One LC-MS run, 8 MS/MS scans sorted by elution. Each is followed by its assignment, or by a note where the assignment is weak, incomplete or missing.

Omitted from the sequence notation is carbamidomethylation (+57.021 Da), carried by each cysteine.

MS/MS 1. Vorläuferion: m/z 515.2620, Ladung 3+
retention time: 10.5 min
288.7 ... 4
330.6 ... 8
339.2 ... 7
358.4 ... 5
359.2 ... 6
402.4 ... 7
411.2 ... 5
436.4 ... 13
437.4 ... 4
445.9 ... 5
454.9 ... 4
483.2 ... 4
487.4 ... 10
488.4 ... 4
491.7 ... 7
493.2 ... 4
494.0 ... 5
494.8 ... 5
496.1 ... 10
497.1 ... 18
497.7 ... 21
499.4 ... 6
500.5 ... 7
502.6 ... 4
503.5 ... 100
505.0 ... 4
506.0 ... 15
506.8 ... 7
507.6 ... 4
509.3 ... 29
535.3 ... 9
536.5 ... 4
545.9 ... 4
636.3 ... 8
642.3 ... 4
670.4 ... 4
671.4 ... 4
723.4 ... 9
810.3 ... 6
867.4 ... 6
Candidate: PLHNNTGSSTVTTSK
Reliability: 0.99
Next best: nothing close
Molecular formula: C63H106N20O25
Annotated peaks: [(288.7, "b(5)++"), (339.2, "b(6)++"), (411.2, "b(8)++"), (436.4, "y(4)"), (437.4, "y(4) 13C"), (454.9, "b(9)++"), (509.3, "p-H2O+++"), (535.3, "y(5)"), (536.5, "y(5) 13C"), (636.3, "y(6)"), (723.4, "y(7)"), (810.3, "y(8)"), (867.4, "y(9)")]

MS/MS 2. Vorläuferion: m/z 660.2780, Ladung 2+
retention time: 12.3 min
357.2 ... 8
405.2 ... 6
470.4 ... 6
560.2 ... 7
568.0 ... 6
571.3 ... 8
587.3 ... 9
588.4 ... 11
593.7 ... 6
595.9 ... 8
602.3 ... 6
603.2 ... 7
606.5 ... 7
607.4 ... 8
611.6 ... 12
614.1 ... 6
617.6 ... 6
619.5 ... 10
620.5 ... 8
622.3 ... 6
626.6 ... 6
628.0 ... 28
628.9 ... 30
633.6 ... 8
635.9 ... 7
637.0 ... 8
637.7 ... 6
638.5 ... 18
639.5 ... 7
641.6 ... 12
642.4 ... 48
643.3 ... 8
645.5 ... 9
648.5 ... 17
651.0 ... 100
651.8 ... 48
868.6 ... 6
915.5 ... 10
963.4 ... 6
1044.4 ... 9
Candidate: M(+15.99)QESQETHISN
Reliability: 0.45
Next best: something else, probability 0.55
Annotated peaks: [(405.2, "b(3)"), (470.4, "y(4)"), (571.3, "y(5)"), (602.3, "b(5)-H2O"), (603.2, "b(5)-NH3"), (651.0, "p-H2O++"), (915.5, "y(8)"), (1044.4, "y(9)")]

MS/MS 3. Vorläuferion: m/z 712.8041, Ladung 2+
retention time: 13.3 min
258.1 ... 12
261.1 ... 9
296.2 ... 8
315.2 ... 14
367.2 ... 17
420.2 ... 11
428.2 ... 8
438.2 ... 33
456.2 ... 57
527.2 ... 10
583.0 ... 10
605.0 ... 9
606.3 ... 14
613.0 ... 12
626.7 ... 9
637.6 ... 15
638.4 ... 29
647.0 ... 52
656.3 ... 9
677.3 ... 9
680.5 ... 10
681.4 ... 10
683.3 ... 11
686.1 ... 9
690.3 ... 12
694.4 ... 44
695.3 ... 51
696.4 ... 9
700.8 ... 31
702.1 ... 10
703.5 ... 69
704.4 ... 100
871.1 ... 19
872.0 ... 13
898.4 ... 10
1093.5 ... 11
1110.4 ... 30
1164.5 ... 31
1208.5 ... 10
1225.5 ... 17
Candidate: AQDPDEGHNSIQN
Reliability: 0.99
Next best: nothing close
Molecular formula: C56H85N19O25
Annotated peaks: [(261.1, "y(2)"), (315.2, "b(3)"), (527.2, "b(5)"), (583.0, "b(11)++"), (647.0, "b(12)++"), (656.3, "b(6)"), (677.3, "y(12)++"), (695.3, "b(7)-H2O or y(6)-NH3"), (703.5, "p-H2O++"), (898.4, "y(8)"), (1093.5, "y(10)-NH3"), (1110.4, "y(10)"), (1164.5, "b(11)"), (1208.5, "y(11)-NH3"), (1225.5, "y(11)")]

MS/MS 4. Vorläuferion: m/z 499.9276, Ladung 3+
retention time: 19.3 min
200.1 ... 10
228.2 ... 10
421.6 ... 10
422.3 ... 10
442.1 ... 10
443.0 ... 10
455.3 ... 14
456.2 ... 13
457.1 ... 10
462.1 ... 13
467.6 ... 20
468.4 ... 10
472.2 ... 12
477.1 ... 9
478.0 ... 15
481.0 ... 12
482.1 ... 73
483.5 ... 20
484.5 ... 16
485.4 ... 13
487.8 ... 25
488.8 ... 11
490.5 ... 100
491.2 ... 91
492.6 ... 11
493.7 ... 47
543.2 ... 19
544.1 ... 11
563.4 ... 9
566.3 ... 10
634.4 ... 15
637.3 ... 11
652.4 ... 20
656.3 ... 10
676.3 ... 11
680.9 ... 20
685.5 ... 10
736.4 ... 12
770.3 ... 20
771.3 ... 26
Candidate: HGPPTFVKDSAVDK
Reliability: 0.98
Next best: nothing close
Molecular formula: C67H104N18O21
Annotated peaks: [(472.2, "b(5)-H2O"), (490.5, "b(9)++"), (634.4, "y(6)"), (637.3, "b(6)"), (652.4, "y(12)++"), (676.3, "b(13)++"), (680.9, "y(13)++"), (736.4, "b(7)")]

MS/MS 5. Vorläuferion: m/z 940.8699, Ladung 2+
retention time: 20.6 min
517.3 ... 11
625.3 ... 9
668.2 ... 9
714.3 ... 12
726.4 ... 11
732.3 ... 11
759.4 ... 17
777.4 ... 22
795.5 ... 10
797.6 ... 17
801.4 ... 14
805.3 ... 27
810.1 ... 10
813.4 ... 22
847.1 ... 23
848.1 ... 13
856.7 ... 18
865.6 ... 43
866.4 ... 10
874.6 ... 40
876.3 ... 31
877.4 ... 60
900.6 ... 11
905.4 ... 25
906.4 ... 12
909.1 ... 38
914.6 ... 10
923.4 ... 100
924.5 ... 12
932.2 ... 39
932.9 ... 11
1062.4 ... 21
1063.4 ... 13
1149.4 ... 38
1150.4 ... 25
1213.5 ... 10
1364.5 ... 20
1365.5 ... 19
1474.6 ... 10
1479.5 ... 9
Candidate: TSVNDSQSWAHNM(+15.99)GSED
Reliability: 0.99
Next best: nothing close
Molecular formula: C74H109N23O33S
Annotated peaks: [(517.3, "b(5)"), (668.2, "y(6)"), (714.3, "b(7)-H2O"), (732.3, "b(7)"), (797.6, "y(14)++"), (805.3, "y(7)"), (847.1, "y(15)++"), (874.6, "b(16)++"), (876.3, "y(8)"), (932.2, "p-H2O++"), (1062.4, "y(9)"), (1063.4, "y(9) 13C"), (1149.4, "y(10)"), (1150.4, "y(10) 13C"), (1213.5, "b(11)"), (1364.5, "y(12)"), (1365.5, "y(12) 13C"), (1474.6, "b(13)"), (1479.5, "y(13)")]

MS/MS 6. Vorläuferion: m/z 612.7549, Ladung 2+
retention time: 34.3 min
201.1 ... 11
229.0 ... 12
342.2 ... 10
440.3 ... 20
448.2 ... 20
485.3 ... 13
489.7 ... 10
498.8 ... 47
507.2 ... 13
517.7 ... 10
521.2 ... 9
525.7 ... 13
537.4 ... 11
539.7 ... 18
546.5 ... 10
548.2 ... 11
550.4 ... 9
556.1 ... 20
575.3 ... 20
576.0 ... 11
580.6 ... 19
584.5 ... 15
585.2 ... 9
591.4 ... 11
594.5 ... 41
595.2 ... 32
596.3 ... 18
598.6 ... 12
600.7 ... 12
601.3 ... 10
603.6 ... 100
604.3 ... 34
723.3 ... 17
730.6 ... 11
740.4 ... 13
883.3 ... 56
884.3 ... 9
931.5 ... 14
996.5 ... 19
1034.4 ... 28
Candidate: DLICTHFM(+15.99)DG
Reliability: 0.99
Next best: nothing close
Molecular formula: C51H77N13O18S2
Annotated peaks: [(201.1, "a(2)"), (229.0, "b(2)"), (342.2, "b(3)"), (485.3, "y(4)"), (498.8, "y(8)++"), (575.3, "b(9)++ or a(5)"), (603.6, "p-H2O++"), (723.3, "y(6)"), (740.4, "b(6)"), (883.3, "y(7)"), (884.3, "y(7) 13C"), (996.5, "y(8)"), (1034.4, "b(8)")]

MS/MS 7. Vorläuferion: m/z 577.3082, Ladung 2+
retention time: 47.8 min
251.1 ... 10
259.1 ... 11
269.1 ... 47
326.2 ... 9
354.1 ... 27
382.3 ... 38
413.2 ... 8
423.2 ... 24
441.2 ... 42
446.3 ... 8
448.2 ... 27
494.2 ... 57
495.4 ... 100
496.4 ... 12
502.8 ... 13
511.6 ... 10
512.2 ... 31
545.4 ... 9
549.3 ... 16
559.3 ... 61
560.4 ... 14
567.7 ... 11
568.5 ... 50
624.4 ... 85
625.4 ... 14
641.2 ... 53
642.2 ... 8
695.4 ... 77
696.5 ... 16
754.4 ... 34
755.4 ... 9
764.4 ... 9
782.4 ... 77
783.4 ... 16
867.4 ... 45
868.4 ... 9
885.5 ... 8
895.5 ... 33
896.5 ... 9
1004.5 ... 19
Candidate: EELSAELLHL
Reliability: 0.99
Next best: nothing close
Molecular formula: C51H84N12O18
Annotated peaks: [(251.1, "y(2)-H2O"), (259.1, "b(2)"), (269.1, "y(2)"), (354.1, "b(3)-H2O"), (382.3, "y(3)"), (441.2, "b(4)-H2O"), (448.2, "y(8)++"), (495.4, "y(4)"), (496.4, "y(4) 13C"), (512.2, "b(5)-H2O or b(9)++"), (568.5, "p-H2O++"), (624.4, "y(5)"), (625.4, "y(5) 13C"), (641.2, "b(6)-H2O"), (642.2, "b(6)-H2O 13C"), (695.4, "y(6)"), (696.5, "y(6) 13C"), (754.4, "b(7)-H2O"), (755.4, "b(7)-H2O 13C"), (764.4, "y(7)-H2O"), (782.4, "y(7)"), (783.4, "y(7) 13C"), (867.4, "b(8)-H2O"), (868.4, "b(8)-H2O 13C"), (885.5, "b(8)"), (895.5, "y(8)"), (896.5, "y(8) 13C"), (1004.5, "b(9)-H2O")]

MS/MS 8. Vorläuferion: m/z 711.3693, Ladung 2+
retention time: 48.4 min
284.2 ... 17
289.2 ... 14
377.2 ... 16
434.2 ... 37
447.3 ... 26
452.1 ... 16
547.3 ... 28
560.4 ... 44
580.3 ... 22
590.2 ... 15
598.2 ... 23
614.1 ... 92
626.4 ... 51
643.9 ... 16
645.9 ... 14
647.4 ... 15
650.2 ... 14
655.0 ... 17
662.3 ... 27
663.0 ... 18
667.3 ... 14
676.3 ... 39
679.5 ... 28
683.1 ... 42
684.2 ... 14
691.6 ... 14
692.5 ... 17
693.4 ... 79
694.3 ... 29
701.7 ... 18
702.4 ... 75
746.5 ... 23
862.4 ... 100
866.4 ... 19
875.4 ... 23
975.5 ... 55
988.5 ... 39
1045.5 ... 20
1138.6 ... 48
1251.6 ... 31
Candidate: AVLYIWELGDDK
Reliability: 0.99
Next best: nothing close
Molecular formula: C67H100N14O20
Annotated peaks: [(284.2, "b(3)"), (377.2, "y(3)"), (434.2, "y(4)"), (447.3, "b(4)"), (547.3, "y(5)"), (560.4, "b(5)"), (626.4, "y(10)++"), (676.3, "y(6)"), (702.4, "p-H2O++"), (746.5, "b(6)"), (862.4, "y(7)"), (875.4, "b(7)"), (975.5, "y(8)"), (988.5, "b(8)"), (1045.5, "b(9)"), (1138.6, "y(9)"), (1251.6, "y(10)")]

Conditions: The sample: run type: standard; material: synthetic tryptic peptide pool. Instrument used: Orbitrap Fusion ETD. Fragmentation used: CID. MS2 resolution: low (0.5 m/z tolerance). Origin: chemical peptide synthesis.